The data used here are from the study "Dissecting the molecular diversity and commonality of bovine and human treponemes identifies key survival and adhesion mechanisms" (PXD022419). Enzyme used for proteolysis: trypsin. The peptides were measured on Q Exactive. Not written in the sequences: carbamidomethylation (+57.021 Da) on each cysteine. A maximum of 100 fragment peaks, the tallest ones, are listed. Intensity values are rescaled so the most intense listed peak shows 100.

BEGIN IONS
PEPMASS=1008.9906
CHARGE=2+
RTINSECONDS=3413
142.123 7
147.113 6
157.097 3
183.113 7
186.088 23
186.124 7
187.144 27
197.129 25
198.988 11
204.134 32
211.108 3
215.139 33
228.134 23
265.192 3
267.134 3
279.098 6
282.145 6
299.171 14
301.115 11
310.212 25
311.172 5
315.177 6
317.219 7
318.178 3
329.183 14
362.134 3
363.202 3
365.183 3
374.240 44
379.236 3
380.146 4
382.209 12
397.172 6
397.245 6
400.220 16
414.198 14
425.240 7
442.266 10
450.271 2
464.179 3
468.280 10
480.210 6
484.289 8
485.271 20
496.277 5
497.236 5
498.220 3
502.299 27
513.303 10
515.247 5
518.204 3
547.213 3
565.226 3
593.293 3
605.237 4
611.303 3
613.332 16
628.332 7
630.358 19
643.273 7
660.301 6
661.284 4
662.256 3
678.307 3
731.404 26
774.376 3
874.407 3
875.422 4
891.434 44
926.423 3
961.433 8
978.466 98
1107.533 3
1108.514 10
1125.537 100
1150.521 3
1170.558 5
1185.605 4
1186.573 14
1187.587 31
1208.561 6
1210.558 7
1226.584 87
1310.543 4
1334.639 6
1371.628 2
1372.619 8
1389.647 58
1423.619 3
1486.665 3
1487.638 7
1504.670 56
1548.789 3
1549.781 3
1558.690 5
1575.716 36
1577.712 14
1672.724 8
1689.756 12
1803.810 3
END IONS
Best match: LTLNADYTFSCTQQGLGK
Estimated confidence: 99%
Formula: C87H137N23O30S
Calculated mass: 2015.9622 Da
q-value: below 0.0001
Neutral mass: 2015.967 Da
Order taken from the database: L1-T2
Peak annotations: 1125.537 (y(10)), 978.466 (y(9)), 1226.584 (y(11)), 1389.647 (y(12)), 1504.670 (y(13)), 891.434 (y(8)), 374.240 (y(4)), 1575.716 (y(14)), 215.139 (b(2)), 204.134 (y(2)), 187.144 (a(2)), 502.299 (y(5)), 731.404 (y(7)), 197.129 (b(2)-H2O), 310.212 (b(3)-H2O), 186.088 (internal NA), 228.134 (internal LN), 485.271 (y(5)-NH3), 630.358 (y(6)), 400.220 (internal TLNA), 613.332 (y(6)-NH3), 414.198 (internal LNAD), 329.183 (internal TLN), 299.171 (internal LNA), 1689.756 (y(15)), 301.115 (internal NAD), 513.303 (b(5)), 442.266 (b(4)), 1372.619 (y(12)-NH3), 961.433 (y(9)-NH3), 1672.724 (y(15)-NH3), 628.332 (b(6)), 425.240 (b(4)-NH3), 317.219 (y(3)), 186.124 (y(2)-H2O), 1487.638 (y(13)-NH3), 279.098 (internal DY), 147.113 (y(1)), 1558.690 (y(14)-NH3), 496.277 (b(5)-NH3), 311.172 (internal TLN-H2O), 380.146 (internal DYT), 875.422 (b(8)-NH3), 611.303 (b(6)-NH3), 1486.665 (y(13)-H2O), 874.407 (y(8)-NH3), 362.134 (internal DYT-H2O), 1107.533 (y(10)-H2O), 518.204 (internal CTQQ), 464.179 (internal NADY), 1371.628 (y(12)-H2O)